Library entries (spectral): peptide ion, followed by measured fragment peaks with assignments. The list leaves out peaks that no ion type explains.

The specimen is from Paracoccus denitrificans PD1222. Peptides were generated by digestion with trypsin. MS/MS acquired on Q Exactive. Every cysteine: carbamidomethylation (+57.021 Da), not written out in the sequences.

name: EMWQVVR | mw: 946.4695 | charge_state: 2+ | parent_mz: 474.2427
        Mass    Rel. Int.   annotation
       72.08        15.19   immonium V
       84.05         9.15 immonium E-H2O
      101.07         8.03   immonium Q
      102.06         8.89          a1+
      104.05        12.52   immonium M
      158.09         2.98      y1-NH3+
      159.09       100.00   immonium W
      175.12        40.84          y1+
      228.13         4.98  internal-QV
      233.10        34.35          a2+
      243.08         4.16      b2-H2O+
      257.16         5.35      y2-NH3+
      261.09         7.21          b2+
      274.19        28.83          y2+
      315.14        14.45  internal-WQ
      335.69         5.72     y5-NH3++
      344.20         4.09         y5++
      373.26        42.11          y3+
      414.21         4.34 internal-WQV
      429.16        10.47      b3-H2O+
      446.19         2.93 internal-MWQ
      483.31         3.72      y4-H2O+
      484.29        22.55      y4-NH3+
      501.31        50.05          y4+
      670.36         5.33      y5-NH3+
      687.39        55.32          y5+
END
Estimated confidence: 0.99